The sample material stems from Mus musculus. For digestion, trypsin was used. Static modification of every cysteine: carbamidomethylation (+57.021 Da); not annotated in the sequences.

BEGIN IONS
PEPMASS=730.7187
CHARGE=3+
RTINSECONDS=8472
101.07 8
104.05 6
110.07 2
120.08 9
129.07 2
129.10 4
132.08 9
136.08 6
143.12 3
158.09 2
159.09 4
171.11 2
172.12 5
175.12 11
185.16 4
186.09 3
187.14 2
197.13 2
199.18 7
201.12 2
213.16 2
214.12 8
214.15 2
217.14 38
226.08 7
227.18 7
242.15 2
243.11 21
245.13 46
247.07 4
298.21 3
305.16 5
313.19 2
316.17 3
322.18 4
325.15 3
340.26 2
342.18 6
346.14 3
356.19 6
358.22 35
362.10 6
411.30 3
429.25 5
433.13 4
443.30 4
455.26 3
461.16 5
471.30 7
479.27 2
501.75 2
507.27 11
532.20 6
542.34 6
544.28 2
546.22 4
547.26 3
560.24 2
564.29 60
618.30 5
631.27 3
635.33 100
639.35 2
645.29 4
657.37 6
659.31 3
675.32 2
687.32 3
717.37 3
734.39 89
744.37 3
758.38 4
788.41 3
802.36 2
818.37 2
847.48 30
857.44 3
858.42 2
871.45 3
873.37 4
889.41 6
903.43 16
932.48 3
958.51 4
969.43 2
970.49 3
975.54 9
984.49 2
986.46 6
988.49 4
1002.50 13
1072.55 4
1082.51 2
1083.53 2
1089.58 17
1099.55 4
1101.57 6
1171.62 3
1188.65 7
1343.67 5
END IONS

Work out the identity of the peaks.
y1 at 175.12, y2 at 322.18, y4 at 507.27, y5 at 564.29, y6 at 635.33, y7 at 734.39, y8 at 847.48, y9 at 975.54, y10 at 1089.58, y11 at 1188.65, b2 at 245.13, b3 at 358.22, b4 at 471.30, b5 at 542.34, b6 at 657.37, b7 at 788.41, b8 at 903.43, b9 at 1002.50, b10 at 1101.57, b12 at 1343.67, y1-NH3 at 158.09, y2-NH3 at 305.16, y5-NH3 at 547.26, y6-NH3 at 618.30, y7-NH3 at 717.37, y9-NH3 at 958.51, y10-NH3 at 1072.55, y11-NH3 at 1171.62, b6-H2O at 639.35, b9-H2O at 984.49, a2 at 217.14, a4 at 443.30, AG internal at 129.07, VA-CO internal at 143.12, VA internal at 171.11, LV-CO internal at 185.16, GQ internal at 186.09, LL-CO internal at 199.18, LV internal at 213.16, VN internal at 214.12, QL-CO internal at 214.15, LL internal at 227.18, QL internal at 242.15, NQ internal at 243.11, DM internal at 247.07, LLA internal at 298.21, LLL internal at 340.26, VNQ internal at 342.18, MDV internal at 346.14, NQL internal at 356.19, DMD internal at 362.10, LLLA internal at 411.30, VNQL internal at 455.26, Imm-Q at 101.07, Imm-M at 104.05, Imm-F at 120.08

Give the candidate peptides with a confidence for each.
MLLLADMDVVNQLVAGGQFR
Certainty: confident

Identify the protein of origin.
Synaptophysin (Syp, Q62277), residues 1 to 20.

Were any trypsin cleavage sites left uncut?
No missed sites.